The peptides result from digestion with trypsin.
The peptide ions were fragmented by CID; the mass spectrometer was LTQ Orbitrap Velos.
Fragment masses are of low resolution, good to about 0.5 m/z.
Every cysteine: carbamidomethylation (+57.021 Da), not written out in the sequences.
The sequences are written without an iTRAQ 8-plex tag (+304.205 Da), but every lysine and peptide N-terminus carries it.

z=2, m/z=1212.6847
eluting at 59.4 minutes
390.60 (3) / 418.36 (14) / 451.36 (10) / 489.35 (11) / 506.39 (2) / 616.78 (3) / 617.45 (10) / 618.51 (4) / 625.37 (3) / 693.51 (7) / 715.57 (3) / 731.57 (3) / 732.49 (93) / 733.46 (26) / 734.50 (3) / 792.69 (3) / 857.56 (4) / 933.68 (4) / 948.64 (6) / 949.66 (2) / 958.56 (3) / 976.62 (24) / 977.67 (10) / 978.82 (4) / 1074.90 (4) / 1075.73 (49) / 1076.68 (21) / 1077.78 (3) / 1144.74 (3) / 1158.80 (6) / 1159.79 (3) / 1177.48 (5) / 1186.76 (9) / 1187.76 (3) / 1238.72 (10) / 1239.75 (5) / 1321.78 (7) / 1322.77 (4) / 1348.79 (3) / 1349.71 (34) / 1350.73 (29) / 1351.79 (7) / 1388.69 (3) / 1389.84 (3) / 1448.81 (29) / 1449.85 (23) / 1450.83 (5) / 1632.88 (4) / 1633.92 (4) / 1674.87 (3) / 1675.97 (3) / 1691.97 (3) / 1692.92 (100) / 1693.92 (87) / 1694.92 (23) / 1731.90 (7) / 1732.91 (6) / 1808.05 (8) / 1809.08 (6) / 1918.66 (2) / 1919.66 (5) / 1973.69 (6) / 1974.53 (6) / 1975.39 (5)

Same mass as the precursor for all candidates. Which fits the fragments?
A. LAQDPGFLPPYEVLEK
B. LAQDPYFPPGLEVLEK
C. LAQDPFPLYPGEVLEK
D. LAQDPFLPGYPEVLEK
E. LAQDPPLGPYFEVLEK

(C)
b and y ions matched in the spectrum: 12 for A, 12 for B, 20 for C, 16 for D and 12 for E.

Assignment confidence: 0.99
Assignments:
ion	m/z
y1	451.36
y3	693.51
y4	792.69
y7	1075.73
y8	1238.72
y10	1448.81
y12	1692.92
y13	1808.05
b1	418.36
b2	489.35
b3	617.45
b4	732.49
b6	976.62
b8	1186.76
b9	1349.71
b12	1632.88
b13	1731.90
b4-NH3	715.57
b6-H2O	958.56
a6	948.64
a8	1158.80
a9	1321.78
b3 M+1	618.51
b4 M+1	733.46
b6 M+1	977.67
y7 M+1	1076.68
b8 M+1	1187.76
y8 M+1	1239.75
b9 M+1	1350.73
y10 M+1	1449.85
b12 M+1	1633.92
y12 M+1	1693.92
b13 M+1	1732.91
y13 M+1	1809.08